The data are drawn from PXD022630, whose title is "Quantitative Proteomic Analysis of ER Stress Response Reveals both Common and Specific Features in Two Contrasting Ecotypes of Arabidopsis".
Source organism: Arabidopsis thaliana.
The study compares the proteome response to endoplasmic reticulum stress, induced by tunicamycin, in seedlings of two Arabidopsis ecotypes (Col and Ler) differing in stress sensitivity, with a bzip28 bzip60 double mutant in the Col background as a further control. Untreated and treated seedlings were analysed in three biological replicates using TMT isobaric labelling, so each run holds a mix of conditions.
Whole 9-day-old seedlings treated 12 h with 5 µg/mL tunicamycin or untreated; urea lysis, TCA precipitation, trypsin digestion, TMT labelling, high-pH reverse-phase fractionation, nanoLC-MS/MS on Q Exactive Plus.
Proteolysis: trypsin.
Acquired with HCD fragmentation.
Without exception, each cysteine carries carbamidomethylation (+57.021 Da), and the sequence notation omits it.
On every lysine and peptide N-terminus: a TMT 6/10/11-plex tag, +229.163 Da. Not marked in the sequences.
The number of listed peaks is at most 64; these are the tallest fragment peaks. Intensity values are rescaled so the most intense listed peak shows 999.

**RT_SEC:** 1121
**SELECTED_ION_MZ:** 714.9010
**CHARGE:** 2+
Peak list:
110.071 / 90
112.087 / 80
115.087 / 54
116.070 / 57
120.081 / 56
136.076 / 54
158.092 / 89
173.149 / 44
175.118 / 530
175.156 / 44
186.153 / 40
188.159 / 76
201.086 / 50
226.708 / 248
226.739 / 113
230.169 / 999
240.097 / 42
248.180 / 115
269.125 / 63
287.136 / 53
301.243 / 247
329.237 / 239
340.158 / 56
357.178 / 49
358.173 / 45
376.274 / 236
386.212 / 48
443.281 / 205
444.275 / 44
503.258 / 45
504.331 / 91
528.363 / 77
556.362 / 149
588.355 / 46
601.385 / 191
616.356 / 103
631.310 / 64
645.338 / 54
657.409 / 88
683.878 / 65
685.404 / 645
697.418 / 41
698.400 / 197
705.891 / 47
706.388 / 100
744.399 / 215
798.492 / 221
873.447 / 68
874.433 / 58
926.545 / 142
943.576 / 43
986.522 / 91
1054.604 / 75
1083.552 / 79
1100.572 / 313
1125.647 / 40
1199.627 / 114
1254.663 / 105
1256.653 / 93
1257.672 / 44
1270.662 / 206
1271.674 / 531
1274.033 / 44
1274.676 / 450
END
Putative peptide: VNLEIQQAER, probability 99%
Cleavages seen: 9 of 9
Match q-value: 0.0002
Neutral mass: 1427.787 Da
Fragment assignments: 175.118 (y1), 503.258 (y4), 631.310 (y5), 744.399 (y6), 873.447 (y7), 986.522 (y8), 1100.572 (y9), 329.237 (b1), 443.281 (b2), 556.362 (b3), 685.404 (b4), 798.492 (b5), 926.545 (b6), 1054.604 (b7), 1125.647 (b8), 1254.663 (b9), 158.092 (y1-NH3), 287.136 (y2-NH3), 358.173 (y3-NH3), 1083.552 (y9-NH3), 301.243 (a1), 528.363 (a3), 657.409 (a4), 705.891 (parent-H2O++), 706.388 (parent-NH3++), 201.086 (int AE), 357.178 (int NLE), 112.087 (imm R-NH3), 230.169 (tag ion)